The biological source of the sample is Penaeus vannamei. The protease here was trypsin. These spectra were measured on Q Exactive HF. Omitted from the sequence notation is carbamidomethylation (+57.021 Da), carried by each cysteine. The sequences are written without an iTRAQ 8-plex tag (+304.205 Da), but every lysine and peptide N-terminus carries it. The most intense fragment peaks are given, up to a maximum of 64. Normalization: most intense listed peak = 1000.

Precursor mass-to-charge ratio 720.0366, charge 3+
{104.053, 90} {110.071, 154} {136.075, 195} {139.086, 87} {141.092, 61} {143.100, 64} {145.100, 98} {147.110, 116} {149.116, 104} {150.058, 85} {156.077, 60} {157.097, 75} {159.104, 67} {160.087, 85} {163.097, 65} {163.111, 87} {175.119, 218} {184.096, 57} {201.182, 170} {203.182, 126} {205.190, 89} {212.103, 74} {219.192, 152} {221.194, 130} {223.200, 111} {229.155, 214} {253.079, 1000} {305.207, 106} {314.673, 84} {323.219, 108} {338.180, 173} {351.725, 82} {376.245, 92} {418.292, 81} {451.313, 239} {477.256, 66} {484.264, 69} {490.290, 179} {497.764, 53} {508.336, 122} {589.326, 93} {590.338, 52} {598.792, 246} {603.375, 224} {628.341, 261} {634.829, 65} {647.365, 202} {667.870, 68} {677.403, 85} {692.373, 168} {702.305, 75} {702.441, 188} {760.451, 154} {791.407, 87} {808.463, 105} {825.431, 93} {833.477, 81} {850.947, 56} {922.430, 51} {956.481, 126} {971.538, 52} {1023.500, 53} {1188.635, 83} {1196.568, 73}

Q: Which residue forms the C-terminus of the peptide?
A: The residue is arginine (R).

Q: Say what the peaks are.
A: 175.119 is y1, 628.341 is y6, 314.673 is y6++, 791.407 is y7, 922.430 is y8, 1023.500 is y9, 376.245 is b1, 490.290 is b2, 603.375 is b3, 702.441 is b4, 833.477 is b5, 104.053 is imm M, 136.075 is imm Y

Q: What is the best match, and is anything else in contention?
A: ANIVMSGGTTMYPGIADR [confident, 99%]

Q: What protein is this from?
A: Actin 2 (C7M84_012606, A0A423SYH5), residues 316 to 333 (shared; other genes: 51).